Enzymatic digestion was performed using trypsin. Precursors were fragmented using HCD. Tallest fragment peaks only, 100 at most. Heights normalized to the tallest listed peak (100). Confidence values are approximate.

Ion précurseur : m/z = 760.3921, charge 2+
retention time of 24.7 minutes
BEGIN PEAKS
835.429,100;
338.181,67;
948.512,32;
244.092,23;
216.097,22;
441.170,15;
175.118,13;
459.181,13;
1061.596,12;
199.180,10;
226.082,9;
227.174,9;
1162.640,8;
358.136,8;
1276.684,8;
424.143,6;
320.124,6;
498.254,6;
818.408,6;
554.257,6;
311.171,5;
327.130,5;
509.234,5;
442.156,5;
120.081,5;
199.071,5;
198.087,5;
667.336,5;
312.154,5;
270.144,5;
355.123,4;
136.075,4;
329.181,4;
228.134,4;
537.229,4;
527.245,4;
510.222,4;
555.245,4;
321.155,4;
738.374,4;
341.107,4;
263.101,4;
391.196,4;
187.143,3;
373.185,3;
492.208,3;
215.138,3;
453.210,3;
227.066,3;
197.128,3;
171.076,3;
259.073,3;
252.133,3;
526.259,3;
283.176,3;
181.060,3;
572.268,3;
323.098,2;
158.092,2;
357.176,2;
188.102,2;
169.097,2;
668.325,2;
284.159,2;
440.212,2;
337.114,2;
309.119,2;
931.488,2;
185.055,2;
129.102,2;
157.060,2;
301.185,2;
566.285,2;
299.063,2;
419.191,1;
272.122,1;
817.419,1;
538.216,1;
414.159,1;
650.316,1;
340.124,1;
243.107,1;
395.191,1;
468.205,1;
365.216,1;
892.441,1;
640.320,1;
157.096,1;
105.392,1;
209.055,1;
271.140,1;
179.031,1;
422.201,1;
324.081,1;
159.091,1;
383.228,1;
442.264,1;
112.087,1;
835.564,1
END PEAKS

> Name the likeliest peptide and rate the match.
NENTLLPATLDYR (confidence 99%)

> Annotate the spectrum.
y1 (175.12), y2 (338.18), y3 (453.21), y4 (566.29), y5 (667.34), y6 (738.37), y7 (835.43), y8 (948.51), y9 (1061.60), y10 (1162.64), y11 (1276.68), b2 (244.09), b3 (358.14), b4 (459.18), b5 (572.27), y1-NH3 (158.09), y2-NH3 (321.16), y5-NH3 (650.32), y7-H2O (817.42), y7-NH3 (818.41), y8-NH3 (931.49), b2-H2O (226.08), b2-NH3 (227.07), b3-H2O (340.12), b3-NH3 (341.11), b4-H2O (441.17), b4-NH3 (442.16), b5-H2O (554.26), b5-NH3 (555.25), b6-NH3 (668.33), a2 (216.10), internal-PA (169.10), internal-TL-CO (187.14), internal-TL-H2O (197.13), internal-LL-CO (199.18), internal-TL (215.14), internal-LL (227.17), internal-PAT-H2O (252.13), internal-PAT (270.14), internal-NTL-H2O (311.17), internal-NTL (329.18), internal-LPAT (383.23), internal-NTLL (442.26), internal-PATLD (498.25), Imm-R-NH3 (112.09), Imm-Y (136.08)

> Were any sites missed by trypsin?
Missed cleavages: none.